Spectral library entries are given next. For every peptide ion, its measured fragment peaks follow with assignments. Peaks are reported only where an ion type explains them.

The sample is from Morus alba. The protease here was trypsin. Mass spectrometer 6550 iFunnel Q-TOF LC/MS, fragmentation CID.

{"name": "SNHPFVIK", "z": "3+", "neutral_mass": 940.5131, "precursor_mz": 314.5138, "ms2": [[60.044,51,"a1"],[70.065,10,"imm P"],[72.080,48,"imm V"],[84.080,12,"imm K-NH3"],[86.096,100,"imm L/I"],[110.070,4,"imm H"],[120.078,13,"imm F"],[129.101,10,"y1-H2O"],[130.085,5,"y1-NH3"],[147.110,25,"y1"],[243.165,4,"y2-NH3"],[260.193,25,"y2"],[302.199,8,"y5 2+"],[308.831,9,"parent-NH3 3+"],[322.109,12,"b3-NH3"],[344.197,4,"PFV internal"],[359.267,7,"y3"],[370.721,8,"y6 2+"],[419.231,16,"y7-NH3 2+"],[427.747,18,"y7 2+"],[566.244,5,"b5-NH3"],[603.382,5,"y5"],[665.299,4,"b6-NH3"],[682.326,6,"b6"]]}
Match confidence: 99%

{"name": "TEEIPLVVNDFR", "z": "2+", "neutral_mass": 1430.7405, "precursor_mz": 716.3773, "ms2": [[70.063,7,"imm P"],[72.081,12,"imm V"],[86.095,15,"imm L/I"],[203.104,8,"a2"],[231.097,62,"b2"],[322.183,9,"y2"],[342.123,8,"b3-H2O"],[360.140,91,"b3"],[445.230,11,"a4"],[473.226,30,"b4"],[480.266,27,"y8 2+"],[570.273,7,"b5"],[650.315,24,"y5"],[749.383,10,"y6"],[959.531,100,"y8"],[1072.615,6,"y9"]]}
Match confidence: 99%

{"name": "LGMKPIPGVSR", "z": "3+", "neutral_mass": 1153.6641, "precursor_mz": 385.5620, "ms2": [[70.065,36,"imm P"],[72.080,5,"imm V"],[86.095,100,"imm L/I"],[104.051,4,"imm M"],[155.081,3,"PG internal"],[171.111,20,"b2"],[189.069,3,"GM internal"],[258.150,78,"y5 2+"],[260.144,5,"MK internal"],[262.150,8,"y2"],[302.156,3,"b3"],[317.162,2,"GMK internal"],[320.694,15,"b6 2+"],[339.236,7,"KPI internal"],[361.223,5,"y3"],[369.220,14,"b7 2+"],[397.730,3,"b8 2+"],[418.241,42,"y4"],[430.245,3,"b4"],[492.787,6,"y9 2+"],[499.306,13,"a5"],[515.291,67,"y5"],[521.297,36,"y10 2+"],[527.300,5,"b5"],[640.385,35,"b6"],[725.429,17,"y7"],[794.465,5,"b8"]]}
Match confidence: 99%

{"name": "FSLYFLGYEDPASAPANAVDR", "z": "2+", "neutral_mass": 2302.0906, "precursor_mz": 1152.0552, "ms2": [[70.063,31,"imm P"],[120.079,22,"imm F"],[221.091,25,"GY internal"],[290.149,34,"y2"],[348.192,17,"b3"],[389.216,39,"y3"],[511.259,37,"b4"],[658.317,43,"b5"],[742.380,69,"y7"],[753.389,29,"b6-H2O"],[771.397,26,"b6"],[813.411,25,"y8"],[900.443,28,"y9"],[978.467,29,"y18 2+"],[991.495,33,"b8"],[1068.534,100,"y11"],[1183.574,29,"y12"],[1235.561,19,"b10"],[1312.610,20,"y13"],[1475.650,32,"y14"],[1532.703,53,"y15"],[1561.713,31,"b14"]]}
Match confidence: 99%